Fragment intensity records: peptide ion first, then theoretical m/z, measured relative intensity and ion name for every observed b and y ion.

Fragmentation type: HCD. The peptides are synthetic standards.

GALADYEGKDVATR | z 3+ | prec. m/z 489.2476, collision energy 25
129.066 | 7 [b2]
242.150 | 10 [b3]
313.187 | 2 [b4]
347.204 | 3 [y3]
373.711 | 3 [y7 2+]
438.233 | 2 [y8 2+]
446.272 | 2 [y4]
519.764 | 11 [y9 2+]
561.299 | 3 [y5]
577.278 | 44 [y10 2+]
612.796 | 100 [y11 2+]
669.338 | 49 [y12 2+]
746.416 | 3 [y7]

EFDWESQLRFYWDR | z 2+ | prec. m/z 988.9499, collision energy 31
175.119 | 54 [y1]
635.820 | 23 [y9 2+]
793.381 | 100 [y11 2+]
924.429 | 15 [y13 2+]
1802.781 | 8 [b13]

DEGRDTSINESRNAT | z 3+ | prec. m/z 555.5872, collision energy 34
120.066 | 27 [y1]
191.103 | 3 [y2]
245.077 | 15 [b2]
305.146 | 1 [y3]
337.641 | 3 [b6 2+]
339.164 | 1 [y6 2+]
381.157 | 5 [b7 2+]
396.186 | 4 [y7 2+]
452.728 | 1 [y8 2+]
458.199 | 4 [b4]
461.247 | 9 [y4]
494.720 | 2 [b9 2+]
548.279 | 66 [y5]
559.241 | 5 [b10 2+]
573.226 | 5 [b5]
674.274 | 11 [b6]
677.321 | 47 [y6]
680.808 | 7 [b12 2+]
710.842 | 22 [y13 2+]
737.829 | 21 [b13 2+]
761.306 | 100 [b7]
773.348 | 20 [b14 2+]
791.364 | 93 [y7]
874.390 | 25 [b8]
904.448 | 4 [y8]
988.433 | 6 [b9]

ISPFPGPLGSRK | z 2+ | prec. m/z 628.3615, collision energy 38
147.113 | 4 [y1]
201.123 | 6 [b2]
298.176 | 2 [b3]
329.206 | 15 [y6 2+]
357.716 | 10 [y7 2+]
406.243 | 48 [y8 2+]
447.267 | 9 [y4]
479.777 | 8 [y9 2+]
528.303 | 2 [y10 2+]
560.352 | 4 [y5]
571.819 | 2 [y11 2+]
657.404 | 13 [y6]
714.426 | 23 [y7]
811.478 | 100 [y8]
958.547 | 10 [y9]
1055.600 | 16 [y10]
1142.632 | 2 [y11]

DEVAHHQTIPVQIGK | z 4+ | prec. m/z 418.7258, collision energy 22
147.113 | 5 [y1]
204.134 | 16 [y2]
223.142 | 4 [y4 2+]
245.077 | 3 [b2]
317.218 | 30 [y3]
321.203 | 11 [y6 2+]
376.853 | 3 [b10 3+]
409.183 | 2 [b7 2+]
445.277 | 26 [y4]
459.707 | 26 [b8 2+]
516.249 | 100 [b9 2+]
544.345 | 3 [y5]
564.775 | 24 [b10 2+]
614.309 | 22 [b11 2+]
641.398 | 13 [y6]
678.339 | 6 [b12 2+]
918.406 | 2 [b8]
1031.490 | 6 [b9]

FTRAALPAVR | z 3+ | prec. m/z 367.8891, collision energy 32
175.119 | 38 [y1]
203.116 | 2 [b3 2+]
221.642 | 37 [y4 2+]
274.153 | 2 [b5 2+]
274.187 | 15 [y2]
345.224 | 50 [y3]
405.224 | 10 [b3]
427.272 | 2 [y8 2+]
442.277 | 100 [y4]
476.262 | 13 [b4]
477.796 | 7 [y9 2+]
547.299 | 54 [b5]
660.383 | 15 [b6]
697.436 | 1 [y7]